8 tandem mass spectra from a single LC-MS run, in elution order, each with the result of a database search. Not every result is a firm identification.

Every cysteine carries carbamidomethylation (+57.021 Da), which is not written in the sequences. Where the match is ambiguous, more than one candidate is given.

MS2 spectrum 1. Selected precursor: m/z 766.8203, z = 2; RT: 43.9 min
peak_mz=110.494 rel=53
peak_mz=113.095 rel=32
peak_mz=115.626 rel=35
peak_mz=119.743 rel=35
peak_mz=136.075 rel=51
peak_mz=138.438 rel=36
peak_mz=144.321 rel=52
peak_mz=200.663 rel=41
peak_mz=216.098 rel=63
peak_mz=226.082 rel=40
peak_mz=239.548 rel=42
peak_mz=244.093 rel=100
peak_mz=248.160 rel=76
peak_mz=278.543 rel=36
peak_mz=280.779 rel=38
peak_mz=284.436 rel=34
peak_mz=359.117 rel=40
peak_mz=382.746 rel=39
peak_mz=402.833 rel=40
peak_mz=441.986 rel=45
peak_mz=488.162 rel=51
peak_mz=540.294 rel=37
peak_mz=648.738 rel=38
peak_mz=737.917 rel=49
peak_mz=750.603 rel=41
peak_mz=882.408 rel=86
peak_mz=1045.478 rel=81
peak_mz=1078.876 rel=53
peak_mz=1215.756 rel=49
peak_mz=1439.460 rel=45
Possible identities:
1. NEDEYNNCFVTK 0.90
Chemical formula: C64H93N17O25S
Assigned peaks:
136.075 Imm-Y
216.098 a2
226.082 b2-18
244.093 b2
248.160 y2
359.117 b3
488.162 b4
882.408 y7
1045.478 y8

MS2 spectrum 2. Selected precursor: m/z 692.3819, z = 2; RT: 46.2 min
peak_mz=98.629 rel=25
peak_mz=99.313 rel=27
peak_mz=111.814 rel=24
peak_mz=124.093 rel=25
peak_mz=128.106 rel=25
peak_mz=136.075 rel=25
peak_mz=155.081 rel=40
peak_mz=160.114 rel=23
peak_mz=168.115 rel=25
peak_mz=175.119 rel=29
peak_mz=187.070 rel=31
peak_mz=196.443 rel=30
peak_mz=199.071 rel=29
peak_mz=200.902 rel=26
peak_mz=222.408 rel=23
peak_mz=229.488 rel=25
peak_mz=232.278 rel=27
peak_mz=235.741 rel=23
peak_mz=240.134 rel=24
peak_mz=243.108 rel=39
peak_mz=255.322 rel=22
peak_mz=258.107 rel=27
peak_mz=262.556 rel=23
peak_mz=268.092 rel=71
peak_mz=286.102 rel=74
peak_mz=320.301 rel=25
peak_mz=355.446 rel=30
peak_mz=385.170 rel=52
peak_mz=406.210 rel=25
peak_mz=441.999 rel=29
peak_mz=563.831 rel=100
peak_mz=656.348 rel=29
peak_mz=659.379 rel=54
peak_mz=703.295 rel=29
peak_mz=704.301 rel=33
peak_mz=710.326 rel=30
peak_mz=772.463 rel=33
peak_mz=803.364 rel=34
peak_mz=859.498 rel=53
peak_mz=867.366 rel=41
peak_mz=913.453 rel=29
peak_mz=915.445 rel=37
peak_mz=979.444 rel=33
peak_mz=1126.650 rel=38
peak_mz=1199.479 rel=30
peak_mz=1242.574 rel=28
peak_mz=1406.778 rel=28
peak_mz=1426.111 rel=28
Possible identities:
1. GEAPGLSIGEVAKR 0.90
Chemical formula: C59H102N18O20
Assigned peaks:
175.119 y1
187.070 b2
258.107 b3
563.831 y11^2+
659.379 y6
772.463 y7
859.498 y8
1126.650 y11

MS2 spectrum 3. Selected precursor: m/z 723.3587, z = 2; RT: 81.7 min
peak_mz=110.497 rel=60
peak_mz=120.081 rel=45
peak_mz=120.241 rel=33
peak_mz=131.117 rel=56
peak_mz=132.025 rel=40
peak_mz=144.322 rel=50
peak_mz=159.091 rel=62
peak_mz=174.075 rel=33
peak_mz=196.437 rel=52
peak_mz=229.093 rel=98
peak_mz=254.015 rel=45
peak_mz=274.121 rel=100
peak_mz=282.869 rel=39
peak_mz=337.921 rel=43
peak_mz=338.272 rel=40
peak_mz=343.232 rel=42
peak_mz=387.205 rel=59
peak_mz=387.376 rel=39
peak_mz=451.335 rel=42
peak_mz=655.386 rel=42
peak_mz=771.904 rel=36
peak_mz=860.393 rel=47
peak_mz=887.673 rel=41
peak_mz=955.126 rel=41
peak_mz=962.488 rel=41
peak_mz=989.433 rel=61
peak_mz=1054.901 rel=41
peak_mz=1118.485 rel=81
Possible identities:
1. LCLINDNEMPVK 0.90
Chemical formula: C61H104N16O20S2
Assigned peaks:
274.121 b2
343.232 y3
387.205 b3

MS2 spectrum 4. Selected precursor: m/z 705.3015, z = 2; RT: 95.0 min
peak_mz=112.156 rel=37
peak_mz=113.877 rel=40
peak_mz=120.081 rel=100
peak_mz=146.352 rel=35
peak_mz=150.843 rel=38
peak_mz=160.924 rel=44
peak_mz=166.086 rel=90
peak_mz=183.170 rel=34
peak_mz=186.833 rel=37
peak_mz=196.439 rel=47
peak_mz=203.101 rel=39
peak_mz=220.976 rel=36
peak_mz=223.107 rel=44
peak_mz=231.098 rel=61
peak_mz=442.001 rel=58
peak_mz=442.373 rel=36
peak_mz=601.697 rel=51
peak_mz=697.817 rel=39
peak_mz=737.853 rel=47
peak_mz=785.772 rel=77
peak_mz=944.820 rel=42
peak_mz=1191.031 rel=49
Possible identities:
1. TETPNWAGQDSGF 0.90
Chemical formula: C61H84N16O23
Assigned peaks:
120.081 Imm-F
166.086 y1
203.101 a2
223.107 y2
231.098 b2

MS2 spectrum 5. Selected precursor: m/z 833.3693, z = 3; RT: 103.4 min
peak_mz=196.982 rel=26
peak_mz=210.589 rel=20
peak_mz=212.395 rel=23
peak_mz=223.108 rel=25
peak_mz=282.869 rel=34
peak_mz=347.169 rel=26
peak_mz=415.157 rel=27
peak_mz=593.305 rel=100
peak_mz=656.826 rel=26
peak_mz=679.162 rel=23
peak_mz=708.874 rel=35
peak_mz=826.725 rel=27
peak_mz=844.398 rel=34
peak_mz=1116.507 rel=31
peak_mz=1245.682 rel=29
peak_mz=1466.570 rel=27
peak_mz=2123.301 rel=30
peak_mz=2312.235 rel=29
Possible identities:
1. AFQYVMDNQGIDSDASYPYTGR 0.60
Assigned peaks:
347.169 b3
415.157 internal DNQG
593.305 y5
1116.507 y10

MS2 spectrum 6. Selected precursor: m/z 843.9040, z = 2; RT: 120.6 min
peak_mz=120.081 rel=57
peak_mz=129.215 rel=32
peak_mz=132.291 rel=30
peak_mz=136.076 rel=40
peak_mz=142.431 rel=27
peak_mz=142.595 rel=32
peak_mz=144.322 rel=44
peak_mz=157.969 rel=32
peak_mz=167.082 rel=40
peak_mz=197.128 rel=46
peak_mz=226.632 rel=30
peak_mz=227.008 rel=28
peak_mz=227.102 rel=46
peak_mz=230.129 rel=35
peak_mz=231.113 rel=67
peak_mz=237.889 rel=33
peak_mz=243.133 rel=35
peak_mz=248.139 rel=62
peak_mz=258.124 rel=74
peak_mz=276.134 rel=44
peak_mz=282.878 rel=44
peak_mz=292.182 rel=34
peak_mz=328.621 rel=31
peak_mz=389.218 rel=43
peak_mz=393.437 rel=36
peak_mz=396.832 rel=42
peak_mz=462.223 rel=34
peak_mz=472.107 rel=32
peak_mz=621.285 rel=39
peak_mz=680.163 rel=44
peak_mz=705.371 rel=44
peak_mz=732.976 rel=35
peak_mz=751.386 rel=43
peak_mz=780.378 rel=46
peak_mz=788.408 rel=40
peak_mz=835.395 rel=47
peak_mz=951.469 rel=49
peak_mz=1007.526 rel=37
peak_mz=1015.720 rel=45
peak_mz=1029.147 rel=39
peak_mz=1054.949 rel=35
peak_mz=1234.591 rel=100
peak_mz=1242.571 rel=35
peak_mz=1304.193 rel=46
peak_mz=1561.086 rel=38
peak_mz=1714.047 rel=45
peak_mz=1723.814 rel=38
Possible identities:
1. QFLGPEYM[Oxidation]GAMASLR 0.90
Chemical formula: C74H115N19O22S2
Assigned peaks:
120.081 Imm-F
136.076 Imm-Y
248.139 a2
258.124 b2-18
276.134 b2
389.218 b3
621.285 y11^2+
705.371 y7
788.408 y8-64
835.395 b7
951.469 y9-64
1234.591 y12-64

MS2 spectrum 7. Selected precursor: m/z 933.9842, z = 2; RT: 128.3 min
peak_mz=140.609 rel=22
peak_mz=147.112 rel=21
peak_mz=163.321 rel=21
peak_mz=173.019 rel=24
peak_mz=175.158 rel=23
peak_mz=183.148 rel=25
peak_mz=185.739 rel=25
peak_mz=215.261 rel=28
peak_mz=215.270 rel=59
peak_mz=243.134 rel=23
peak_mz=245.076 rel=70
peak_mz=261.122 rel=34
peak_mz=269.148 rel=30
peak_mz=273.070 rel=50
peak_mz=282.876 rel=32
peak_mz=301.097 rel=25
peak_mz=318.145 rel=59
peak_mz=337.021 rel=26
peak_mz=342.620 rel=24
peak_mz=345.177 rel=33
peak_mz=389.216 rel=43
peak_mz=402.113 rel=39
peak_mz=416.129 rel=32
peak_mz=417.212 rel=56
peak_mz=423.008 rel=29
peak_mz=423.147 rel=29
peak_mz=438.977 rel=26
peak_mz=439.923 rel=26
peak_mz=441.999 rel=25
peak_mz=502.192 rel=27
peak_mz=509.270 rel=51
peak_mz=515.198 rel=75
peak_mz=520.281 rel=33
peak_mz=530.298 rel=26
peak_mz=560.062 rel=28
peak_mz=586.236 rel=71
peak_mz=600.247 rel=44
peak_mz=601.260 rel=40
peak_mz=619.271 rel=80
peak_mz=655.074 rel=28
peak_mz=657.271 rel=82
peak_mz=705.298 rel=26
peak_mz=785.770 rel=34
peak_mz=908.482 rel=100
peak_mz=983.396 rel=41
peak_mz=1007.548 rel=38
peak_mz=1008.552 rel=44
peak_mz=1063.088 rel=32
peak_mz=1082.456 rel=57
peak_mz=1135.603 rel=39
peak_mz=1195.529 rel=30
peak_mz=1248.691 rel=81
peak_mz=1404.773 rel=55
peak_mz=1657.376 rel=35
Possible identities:
1. SDPYGVIQVGTQLFQSK 0.90
Chemical formula: C84H131N21O27
Assigned peaks:
147.112 y1
318.145 internal PYG
345.177 y3-17
389.216 internal QLF
417.212 internal PYGV
502.192 b5-18
509.270 y4
530.298 internal PYGVI
601.260 b6-18
619.271 b6
908.482 y8
1007.548 y9
1008.552 y9 M+1
1135.603 y10
1248.691 y11
1404.773 y13

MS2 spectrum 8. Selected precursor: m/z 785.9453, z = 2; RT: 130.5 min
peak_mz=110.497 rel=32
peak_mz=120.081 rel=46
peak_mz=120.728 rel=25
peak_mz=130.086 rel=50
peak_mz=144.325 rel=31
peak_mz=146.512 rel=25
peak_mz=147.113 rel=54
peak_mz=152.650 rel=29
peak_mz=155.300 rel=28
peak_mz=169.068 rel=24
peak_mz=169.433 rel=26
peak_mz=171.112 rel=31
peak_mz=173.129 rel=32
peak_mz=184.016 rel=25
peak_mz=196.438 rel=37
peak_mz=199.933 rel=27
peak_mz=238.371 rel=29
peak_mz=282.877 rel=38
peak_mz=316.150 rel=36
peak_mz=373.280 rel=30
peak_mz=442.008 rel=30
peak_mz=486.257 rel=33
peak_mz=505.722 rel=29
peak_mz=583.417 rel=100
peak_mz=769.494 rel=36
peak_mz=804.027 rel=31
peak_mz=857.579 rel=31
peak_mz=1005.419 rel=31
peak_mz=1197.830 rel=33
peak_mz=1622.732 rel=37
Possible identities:
1. VASLDTSQWPLLLK 0.90
Chemical formula: C73H119N17O21
Assigned peaks:
130.086 y1-17
147.113 y1
171.112 b2
316.150 internal SLD
373.280 y3
486.257 b5
583.417 y5
769.494 y6

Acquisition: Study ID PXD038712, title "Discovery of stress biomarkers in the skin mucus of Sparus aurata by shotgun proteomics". The sample comes from Sparus aurata. Experimental condition: material: skin mucus; treatment: hypoxia. The protease used was trypsin. These spectra were measured on Q Exactive.